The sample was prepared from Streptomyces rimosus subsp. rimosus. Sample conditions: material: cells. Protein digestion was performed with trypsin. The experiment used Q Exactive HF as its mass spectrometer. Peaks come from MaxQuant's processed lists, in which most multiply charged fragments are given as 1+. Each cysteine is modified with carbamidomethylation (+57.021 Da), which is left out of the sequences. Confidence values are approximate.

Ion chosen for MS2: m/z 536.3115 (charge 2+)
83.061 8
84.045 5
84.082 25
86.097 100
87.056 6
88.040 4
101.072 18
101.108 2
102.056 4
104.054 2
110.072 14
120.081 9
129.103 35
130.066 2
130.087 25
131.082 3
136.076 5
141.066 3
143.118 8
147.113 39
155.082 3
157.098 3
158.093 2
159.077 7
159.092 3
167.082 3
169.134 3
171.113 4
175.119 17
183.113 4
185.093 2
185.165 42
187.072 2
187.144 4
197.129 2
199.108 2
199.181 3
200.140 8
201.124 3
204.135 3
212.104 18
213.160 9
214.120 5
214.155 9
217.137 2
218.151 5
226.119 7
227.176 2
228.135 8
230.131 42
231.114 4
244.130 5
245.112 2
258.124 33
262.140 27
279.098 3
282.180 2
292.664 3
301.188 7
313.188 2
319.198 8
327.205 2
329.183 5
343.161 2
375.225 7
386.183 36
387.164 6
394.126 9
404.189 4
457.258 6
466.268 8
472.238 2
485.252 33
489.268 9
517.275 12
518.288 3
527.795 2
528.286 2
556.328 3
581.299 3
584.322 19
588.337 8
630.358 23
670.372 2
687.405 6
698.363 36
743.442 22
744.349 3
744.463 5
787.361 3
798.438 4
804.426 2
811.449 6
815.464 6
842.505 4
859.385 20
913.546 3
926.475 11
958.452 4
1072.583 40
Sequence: ASAVLILNDR
Assignment confidence: 99%
Modifications: none; Calculated monoisotopic mass: 1070.6084 Da; Error: +0.0 ppm; Explained intensity: 28%; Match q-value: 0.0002; Stretches of unproven order: A1-S2, N8-D9
Identified fragments:
- Imm-L/I, 86.097
- Imm-N, 87.056
- Imm-D, 88.040
- a2, 131.082
- b2-18, 141.066
- y1-17, 158.093
- b2, 159.077
- y1, 175.119
- b3-18, 212.104
- a4, 301.188
- b4, 329.183
- int(LND), 343.161
- y3-18, 386.183
- y3-17, 387.164
- y3, 404.189
- y4, 517.275
- parent-17^2, 527.795
- y5, 630.358
- y6, 743.442
- y7, 842.505
- y8, 913.546